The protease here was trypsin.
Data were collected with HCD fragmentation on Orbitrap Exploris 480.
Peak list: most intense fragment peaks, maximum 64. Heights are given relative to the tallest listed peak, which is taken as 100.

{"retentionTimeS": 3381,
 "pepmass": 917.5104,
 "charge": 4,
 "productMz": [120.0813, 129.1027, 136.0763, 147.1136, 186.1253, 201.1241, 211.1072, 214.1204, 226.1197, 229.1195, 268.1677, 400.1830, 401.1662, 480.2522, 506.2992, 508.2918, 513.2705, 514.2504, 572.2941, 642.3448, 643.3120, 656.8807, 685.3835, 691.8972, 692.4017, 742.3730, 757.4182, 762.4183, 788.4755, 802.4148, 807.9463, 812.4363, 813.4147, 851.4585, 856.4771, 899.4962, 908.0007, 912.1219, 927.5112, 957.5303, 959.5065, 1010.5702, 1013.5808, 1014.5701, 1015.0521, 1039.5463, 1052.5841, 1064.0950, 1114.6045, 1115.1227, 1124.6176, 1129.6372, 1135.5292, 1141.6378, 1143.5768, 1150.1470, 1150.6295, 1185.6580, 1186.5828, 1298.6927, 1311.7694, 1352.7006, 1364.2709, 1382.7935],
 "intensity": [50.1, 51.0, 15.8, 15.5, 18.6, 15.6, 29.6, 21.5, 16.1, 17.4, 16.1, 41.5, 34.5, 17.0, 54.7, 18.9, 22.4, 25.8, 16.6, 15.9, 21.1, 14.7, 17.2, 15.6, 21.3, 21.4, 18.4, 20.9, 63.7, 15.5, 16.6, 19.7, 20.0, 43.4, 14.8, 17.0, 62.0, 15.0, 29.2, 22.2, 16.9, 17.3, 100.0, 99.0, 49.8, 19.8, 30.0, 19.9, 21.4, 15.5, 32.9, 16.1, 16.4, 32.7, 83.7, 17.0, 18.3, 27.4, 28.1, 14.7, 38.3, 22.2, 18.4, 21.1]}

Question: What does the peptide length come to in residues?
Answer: Number of residues: 35.

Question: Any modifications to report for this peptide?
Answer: Yes. To be listed: acetylation on the N-terminus.

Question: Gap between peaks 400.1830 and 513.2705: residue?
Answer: The step is 113.0875; leucine or isoleucine (L/I) has residue mass 113.0841 and matches it.

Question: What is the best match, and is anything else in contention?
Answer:
1) (ac)-SVNGIEVAKPFIAATVNVLSTMAGIQPQPGKPYVK: secure

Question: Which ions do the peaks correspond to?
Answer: 120.0813: immonium F, 129.1027: y(1)-18, 136.0763: immonium Y, 147.1136: y(1), 186.1253: internal GK, 201.1241: a(2), 211.1072: b(2)-18, 214.1204: internal VN, 226.1197: internal QP, 229.1195: b(2), 400.1830: b(4), 506.2992: y(4), 508.2918: internal PQPGK, 513.2705: b(5), 691.8972: y(13)^2, 692.4017: y(13)^2+i, 757.4182: y(14)^2, 762.4183: b(15)-17^2, 788.4755: y(7), 807.9463: y(15)^2, 851.4585: y(16)^2, 899.4962: y(8)-17, 908.0007: y(17)^2, 957.5303: y(18)^2, 1013.5808: y(9), 1014.5701: y(19)^2, 1064.0950: y(20)^2, 1114.6045: y(21)^2, 1124.6176: y(10)-17, 1141.6378: y(10), 1150.1470: y(22)^2, 1185.6580: y(23)^2, 1311.7694: y(12), 1364.2709: y(26)^2, 1382.7935: y(13)

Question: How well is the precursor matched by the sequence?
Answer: Error in ppm: +7.4 (calculated m/z 917.5036).

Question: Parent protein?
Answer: Chemotaxis protein CheX, putative (DVU_0302, Q72FB2, Nitratidesulfovibrio vulgaris), residues 2 to 36.